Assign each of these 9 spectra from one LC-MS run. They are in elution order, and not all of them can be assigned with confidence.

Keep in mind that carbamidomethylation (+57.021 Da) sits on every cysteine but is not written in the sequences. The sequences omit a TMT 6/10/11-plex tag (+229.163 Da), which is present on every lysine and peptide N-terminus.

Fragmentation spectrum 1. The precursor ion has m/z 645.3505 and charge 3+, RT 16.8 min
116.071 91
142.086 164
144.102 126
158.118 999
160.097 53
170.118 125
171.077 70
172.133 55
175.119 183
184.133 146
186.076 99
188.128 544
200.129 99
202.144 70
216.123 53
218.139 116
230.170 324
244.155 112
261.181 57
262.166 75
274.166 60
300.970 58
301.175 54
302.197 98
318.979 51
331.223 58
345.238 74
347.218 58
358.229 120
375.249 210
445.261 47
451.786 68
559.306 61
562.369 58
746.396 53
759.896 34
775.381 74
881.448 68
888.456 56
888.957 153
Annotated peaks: [(230.17, "tag ion"), (175.12, "y1"), (358.23, "b1"), (775.38, "b5"), (451.79, "y5^2+"), (559.31, "b3"), (445.26, "b2"), (759.90, "b9^2+")]
Candidate: QSNSEQEKEQLR
Assignment confidence: high
Also possible: none found

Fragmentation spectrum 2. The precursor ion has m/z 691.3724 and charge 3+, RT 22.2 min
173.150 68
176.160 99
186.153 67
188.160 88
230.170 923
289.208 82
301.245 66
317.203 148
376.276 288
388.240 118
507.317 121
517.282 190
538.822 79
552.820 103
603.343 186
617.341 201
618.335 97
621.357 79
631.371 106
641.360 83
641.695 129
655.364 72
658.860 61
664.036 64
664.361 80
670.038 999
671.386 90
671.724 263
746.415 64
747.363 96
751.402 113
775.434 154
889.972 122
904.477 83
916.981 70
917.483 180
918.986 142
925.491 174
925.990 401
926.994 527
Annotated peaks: [(670.04, "p-CH4SO^3+"), (230.17, "tag ion"), (376.28, "y1"), (617.34, "b7^2+"), (517.28, "b3"), (775.43, "y5-CH4SO"), (317.20, "b1"), (507.32, "y2"), (388.24, "b2"), (552.82, "b6^2+"), (618.34, "b4"), (904.48, "y6-CH4SO"), (289.21, "a1"), (621.36, "y3")]
Candidate: SAETEKEM[Oxidation]ANMK
Assignment confidence: very high
Also possible: none found

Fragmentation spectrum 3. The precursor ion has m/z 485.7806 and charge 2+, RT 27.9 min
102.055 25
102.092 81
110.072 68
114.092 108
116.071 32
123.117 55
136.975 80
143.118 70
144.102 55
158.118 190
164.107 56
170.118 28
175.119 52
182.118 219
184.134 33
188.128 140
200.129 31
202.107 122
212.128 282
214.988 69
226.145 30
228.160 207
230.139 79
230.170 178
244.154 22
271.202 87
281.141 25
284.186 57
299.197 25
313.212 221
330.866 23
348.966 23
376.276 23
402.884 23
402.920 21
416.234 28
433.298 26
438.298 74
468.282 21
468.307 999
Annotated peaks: none
Candidate: none found

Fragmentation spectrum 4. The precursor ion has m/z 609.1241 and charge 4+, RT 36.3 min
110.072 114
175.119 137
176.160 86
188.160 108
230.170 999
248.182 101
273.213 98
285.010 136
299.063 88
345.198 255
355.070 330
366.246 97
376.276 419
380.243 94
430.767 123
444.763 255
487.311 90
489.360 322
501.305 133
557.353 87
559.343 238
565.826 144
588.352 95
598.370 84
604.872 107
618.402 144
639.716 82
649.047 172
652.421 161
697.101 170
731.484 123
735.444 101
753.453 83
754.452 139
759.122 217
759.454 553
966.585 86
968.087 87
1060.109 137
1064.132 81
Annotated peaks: [(230.17, "tag ion"), (376.28, "y1"), (489.36, "y2"), (444.76, "b4^2+"), (345.20, "b1"), (649.05, "b12^3+"), (697.10, "y13^3+"), (652.42, "y8^2+"), (565.83, "b6^2+"), (618.40, "y3"), (501.31, "b5^2+"), (731.48, "y4"), (604.87, "p-NH3^4+"), (366.25, "y4^2+"), (380.24, "b3^2+")]
Candidate: DGKELEGTGKLEIK
Assignment confidence: very high
Also possible: none found

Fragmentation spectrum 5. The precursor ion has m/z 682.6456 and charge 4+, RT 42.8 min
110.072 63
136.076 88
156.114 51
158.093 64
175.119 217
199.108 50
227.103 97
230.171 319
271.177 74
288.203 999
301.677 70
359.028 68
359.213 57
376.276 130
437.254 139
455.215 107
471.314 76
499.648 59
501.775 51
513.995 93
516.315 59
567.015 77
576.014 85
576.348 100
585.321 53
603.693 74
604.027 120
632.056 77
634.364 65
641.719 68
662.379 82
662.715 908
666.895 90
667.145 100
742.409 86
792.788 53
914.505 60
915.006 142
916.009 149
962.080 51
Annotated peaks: [(288.20, "y2"), (662.72, "b13^3+"), (230.17, "tag ion"), (175.12, "y1"), (455.22, "PELD internal"), (576.35, "b11^3+ iso1"), (227.10, "PE internal"), (742.41, "y6"), (576.01, "b11^3+"), (271.18, "y2-NH3"), (301.68, "b3^2+"), (158.09, "y1-NH3"), (516.32, "y4"), (499.65, "b9^3+"), (359.21, "b1"), (585.32, "b3-NH3"), (199.11, "PE-CO internal")]
Candidate: ESRPVIVKEQTM[Oxidation]LPELDLR
Assignment confidence: high
Also possible: none found

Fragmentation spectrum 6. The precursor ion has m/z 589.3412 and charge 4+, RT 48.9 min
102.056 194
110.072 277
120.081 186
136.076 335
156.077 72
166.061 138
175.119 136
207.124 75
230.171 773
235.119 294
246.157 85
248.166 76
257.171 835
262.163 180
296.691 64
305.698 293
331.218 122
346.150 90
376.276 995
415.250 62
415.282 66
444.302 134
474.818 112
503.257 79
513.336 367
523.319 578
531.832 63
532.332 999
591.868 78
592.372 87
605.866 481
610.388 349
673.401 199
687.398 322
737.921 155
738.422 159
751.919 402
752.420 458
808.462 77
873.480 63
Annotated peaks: [(532.33, "b5^2+"), (376.28, "y1"), (257.17, "y2^2+"), (230.17, "tag ion"), (605.87, "b6^2+"), (752.42, "b8^2+ iso1"), (751.92, "b8^2+"), (513.34, "y2"), (610.39, "y3"), (136.08, "Y immonium"), (687.40, "b7^2+"), (235.12, "PH internal"), (305.70, "y3^2+"), (110.07, "H immonium"), (102.06, "E immonium"), (120.08, "F immonium"), (444.30, "b2"), (331.22, "b1"), (474.82, "b4^2+"), (808.46, "b9^2+"), (207.12, "PH-CO internal"), (873.48, "y10-H2O^2+")]
Candidate: TIFKDFYELEPHK
Assignment confidence: very high
Also possible: none found

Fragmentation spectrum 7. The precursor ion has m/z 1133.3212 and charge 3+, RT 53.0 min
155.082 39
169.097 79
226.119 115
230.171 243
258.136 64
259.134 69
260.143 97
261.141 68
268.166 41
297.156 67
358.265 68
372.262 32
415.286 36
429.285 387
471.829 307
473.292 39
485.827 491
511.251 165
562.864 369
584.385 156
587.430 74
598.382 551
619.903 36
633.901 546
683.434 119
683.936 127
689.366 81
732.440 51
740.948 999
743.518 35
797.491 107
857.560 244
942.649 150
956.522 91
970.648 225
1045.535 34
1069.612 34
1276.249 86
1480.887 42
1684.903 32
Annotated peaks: none
Candidate: unknown

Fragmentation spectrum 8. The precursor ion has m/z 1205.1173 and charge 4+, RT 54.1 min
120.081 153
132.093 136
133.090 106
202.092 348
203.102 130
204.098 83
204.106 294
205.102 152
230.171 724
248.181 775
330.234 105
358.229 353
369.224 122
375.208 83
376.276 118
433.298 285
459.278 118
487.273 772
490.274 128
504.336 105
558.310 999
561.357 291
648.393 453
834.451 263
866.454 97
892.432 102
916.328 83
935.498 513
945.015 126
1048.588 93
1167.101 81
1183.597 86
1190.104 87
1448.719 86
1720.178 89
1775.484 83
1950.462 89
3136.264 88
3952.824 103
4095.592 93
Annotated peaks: none
Candidate: no reliable match

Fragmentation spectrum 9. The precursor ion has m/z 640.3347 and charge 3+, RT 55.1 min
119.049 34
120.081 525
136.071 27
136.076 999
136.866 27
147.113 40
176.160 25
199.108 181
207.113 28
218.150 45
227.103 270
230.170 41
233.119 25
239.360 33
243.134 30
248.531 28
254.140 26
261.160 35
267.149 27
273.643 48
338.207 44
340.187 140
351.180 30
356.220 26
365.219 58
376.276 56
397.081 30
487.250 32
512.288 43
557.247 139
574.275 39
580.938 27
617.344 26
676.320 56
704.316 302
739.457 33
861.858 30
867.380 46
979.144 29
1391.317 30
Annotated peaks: none
Candidate: none found

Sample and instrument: The sample was obtained from Mus musculus. Experimental condition: strain: C57BL/6 background; material: tibialis anterior muscle; health: mixed: healthy and Duchenne muscular dystrophy models; time: 80 weeks of age; multiplexed genotypes: wild type, mdx, mdx52 (3 mice each); fraction: IEF fraction 72. Digestion enzyme: trypsin. Fragmentation: HCD; instrument: Q Exactive.